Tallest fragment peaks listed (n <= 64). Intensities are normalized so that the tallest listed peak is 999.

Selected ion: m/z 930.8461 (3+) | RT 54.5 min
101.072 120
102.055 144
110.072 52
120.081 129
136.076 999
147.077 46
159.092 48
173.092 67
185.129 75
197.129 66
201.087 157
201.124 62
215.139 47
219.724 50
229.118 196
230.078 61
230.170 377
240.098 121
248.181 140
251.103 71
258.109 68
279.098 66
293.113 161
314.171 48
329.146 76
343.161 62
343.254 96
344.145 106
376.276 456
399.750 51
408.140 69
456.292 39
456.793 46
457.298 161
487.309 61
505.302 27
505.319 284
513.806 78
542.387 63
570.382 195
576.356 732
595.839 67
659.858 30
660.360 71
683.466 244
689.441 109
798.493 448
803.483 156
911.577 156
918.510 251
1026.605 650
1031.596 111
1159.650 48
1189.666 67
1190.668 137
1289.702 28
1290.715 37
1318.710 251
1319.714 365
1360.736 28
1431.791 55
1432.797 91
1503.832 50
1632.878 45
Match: [TMT6plex]-LNLLDLDYELAEQLDNIAEK[TMT6plex]
Confidence: 99%
Modifications: a TMT 6/10/11-plex tag on the N-terminus and a TMT 6/10/11-plex tag on K20
Formula: C119[13C]8H206N26[15N]2O41
Bonds covered: 18 of 19
Protein match: Collagen alpha-3(VI) chain (COL6A3, P12111)
Residues: 2008-2027
Organism: Homo sapiens
Stretches of unproven order: A11-E12
Fragment ions:
mz,ion
101.07,immonium Q
102.06,immonium E
136.08,immonium Y
173.09,int(AE-CO)
185.13,int(LA)
201.09,int(AE)
201.12,int(LD-CO)
229.12,int(LD)
230.08,int(DN)
230.17,cleaved tag
240.10,int(EQ-H2O)
251.10,int(DY-CO)
258.11,int(EQ)
279.10,int(DY)
293.11,int(YE)
314.17,int(ELA)
329.15,int(AEQ)
343.16,int(LDN)
343.25,b1
344.15,int(DLD)
376.28,y1
408.14,int(DYE)
457.30,b2
487.31,y2-H2O
505.32,y2
542.39,a3
570.38,b3
576.36,y3
683.47,b4
689.44,y4
798.49,b5
803.48,y5
911.58,b6
918.51,y6
1026.61,b7
1031.60,y7
1159.65,y8
1189.67,b8
1290.72,a9
1318.71,b9
1319.71,b9 isotope
1431.79,b10
1432.80,b10 isotope

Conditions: Biological source: Homo sapiens. Enzyme used for proteolysis: trypsin. Which fragmentation method? HCD.